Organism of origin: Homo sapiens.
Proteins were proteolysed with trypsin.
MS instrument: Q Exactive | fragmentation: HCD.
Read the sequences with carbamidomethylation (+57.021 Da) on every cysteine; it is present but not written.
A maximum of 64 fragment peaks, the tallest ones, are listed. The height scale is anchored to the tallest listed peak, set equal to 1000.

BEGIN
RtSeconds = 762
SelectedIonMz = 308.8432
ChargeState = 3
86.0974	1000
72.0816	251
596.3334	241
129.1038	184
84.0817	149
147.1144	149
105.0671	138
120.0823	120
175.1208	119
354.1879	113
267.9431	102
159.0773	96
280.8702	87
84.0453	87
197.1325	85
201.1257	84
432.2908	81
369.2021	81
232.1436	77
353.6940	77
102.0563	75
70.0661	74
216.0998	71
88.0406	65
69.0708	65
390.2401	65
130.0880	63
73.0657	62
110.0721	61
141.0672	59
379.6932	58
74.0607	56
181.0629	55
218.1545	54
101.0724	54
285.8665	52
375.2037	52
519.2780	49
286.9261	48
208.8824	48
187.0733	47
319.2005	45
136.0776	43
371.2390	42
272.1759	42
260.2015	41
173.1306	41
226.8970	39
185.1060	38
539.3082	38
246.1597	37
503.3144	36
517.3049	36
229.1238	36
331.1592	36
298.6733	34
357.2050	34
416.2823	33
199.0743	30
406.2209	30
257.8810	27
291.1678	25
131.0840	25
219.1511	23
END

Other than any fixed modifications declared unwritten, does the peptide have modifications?
No, there is none to report.

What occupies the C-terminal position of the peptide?
Arginine, i.e. R.

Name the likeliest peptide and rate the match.
ISQGGIHGR [confident]

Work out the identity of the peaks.
175.1208 y1 +R; 232.1436 y2 +G; 369.2021 y3 +H; 185.1060 y3++; 539.3082 y5 +GI; 596.3334 y6 +G; 298.6733 y6++; 406.2209 y8++ +SQ; 201.1257 b2 +IS; 354.1879 y7-NH3++; 173.1306 a2; 84.0453 Imm-Q-NH3; 86.0974 Imm-L/I; 101.0724 Imm-Q; 110.0721 Imm-H

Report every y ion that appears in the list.
y1, y2, y3, y5, y6 and y8.

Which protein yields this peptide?
Glutamate dehydrogenase 2, mitochondrial (GLUD2, P49448), residues 260 to 268; number of other genes with the same peptide: 1.

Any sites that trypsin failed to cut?
No missed sites.